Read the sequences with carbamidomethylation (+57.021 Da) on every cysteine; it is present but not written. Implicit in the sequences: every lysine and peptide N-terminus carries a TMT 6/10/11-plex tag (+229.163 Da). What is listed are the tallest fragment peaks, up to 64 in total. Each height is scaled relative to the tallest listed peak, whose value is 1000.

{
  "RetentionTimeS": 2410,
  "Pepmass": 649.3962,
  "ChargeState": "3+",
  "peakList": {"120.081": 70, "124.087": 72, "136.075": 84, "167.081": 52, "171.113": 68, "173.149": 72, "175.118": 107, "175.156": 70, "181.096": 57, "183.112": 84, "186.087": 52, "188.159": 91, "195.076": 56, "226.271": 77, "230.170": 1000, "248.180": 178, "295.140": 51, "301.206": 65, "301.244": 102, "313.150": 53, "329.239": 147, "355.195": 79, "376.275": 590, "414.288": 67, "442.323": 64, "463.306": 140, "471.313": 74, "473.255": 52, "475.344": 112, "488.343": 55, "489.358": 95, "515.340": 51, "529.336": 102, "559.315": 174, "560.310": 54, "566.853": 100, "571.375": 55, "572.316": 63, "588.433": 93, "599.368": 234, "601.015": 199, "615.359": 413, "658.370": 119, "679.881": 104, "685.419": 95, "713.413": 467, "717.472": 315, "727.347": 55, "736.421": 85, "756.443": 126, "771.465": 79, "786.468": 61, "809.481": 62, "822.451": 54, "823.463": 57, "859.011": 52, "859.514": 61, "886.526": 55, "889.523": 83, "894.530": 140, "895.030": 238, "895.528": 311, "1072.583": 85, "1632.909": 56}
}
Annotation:
  376.275 y1
  475.344 y2
  588.433 y3
  717.472 y4
  889.523 y6
  809.481 y10++
  329.239 b1
  442.323 b2
  529.336 b5++
  615.359 b7++
  679.881 b8++
  736.421 b9++
  301.244 a1
  230.170 whole tag
Top candidate: VLKEEGN[Deamidated]ELVK, 98%
Monoisotopic mass: 1945.1704 Da; Intensity explained: 40%; Bonds covered: 7 of 10; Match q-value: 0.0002; From protein: Mitochondrial import receptor subunit TOM34 (TOMM34, Q15785); Precursor neutral mass: 1945.167 Da

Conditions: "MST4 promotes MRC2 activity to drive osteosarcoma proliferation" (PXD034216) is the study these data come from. Sample species: Homo sapiens. Conditions of this sample: strain: SaOS-2; material: osteosarcoma cells; tmt mix: MST4 overexpression and empty vector control, three replicates each. Digestion: trypsin. Instrument and fragmentation method: Orbitrap Fusion, HCD.